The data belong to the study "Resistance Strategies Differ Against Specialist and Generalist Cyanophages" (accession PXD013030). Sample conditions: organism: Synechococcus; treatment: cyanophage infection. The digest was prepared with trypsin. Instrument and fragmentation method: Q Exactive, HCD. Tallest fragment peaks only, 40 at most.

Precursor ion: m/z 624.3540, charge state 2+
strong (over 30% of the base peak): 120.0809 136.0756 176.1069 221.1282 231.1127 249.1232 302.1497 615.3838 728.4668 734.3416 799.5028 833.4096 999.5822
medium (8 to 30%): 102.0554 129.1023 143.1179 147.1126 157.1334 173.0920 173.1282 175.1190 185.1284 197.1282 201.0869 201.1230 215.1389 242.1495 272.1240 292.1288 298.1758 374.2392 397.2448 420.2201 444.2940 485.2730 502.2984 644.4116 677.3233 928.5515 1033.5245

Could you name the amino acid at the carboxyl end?
Lysine (K).

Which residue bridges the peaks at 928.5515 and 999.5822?
The peaks are 71.0307 apart, matching alanine (A) with residue mass 71.0371.

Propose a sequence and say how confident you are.
FTAEALLQNLK
Match probability: 99%

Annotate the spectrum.
120.08 imm F | 221.13 a2 | 999.58 y9 | 231.11 b2-H2O | 799.50 y7 | 249.12 b2 | 615.38 y5 | 728.47 y6 | 302.15 b3-H2O | 201.09 AE internal | 928.55 y8 | 173.09 TA internal | 502.30 y4 | 374.24 y3 | 242.15 LQ internal | 157.13 AL-CO internal | 147.11 y1 | 185.13 AL internal | 272.12 AEA internal | 129.10 y1-H2O | 102.06 imm E | 485.27 y4-NH3

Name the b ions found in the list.
b2.

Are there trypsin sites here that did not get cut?
None present.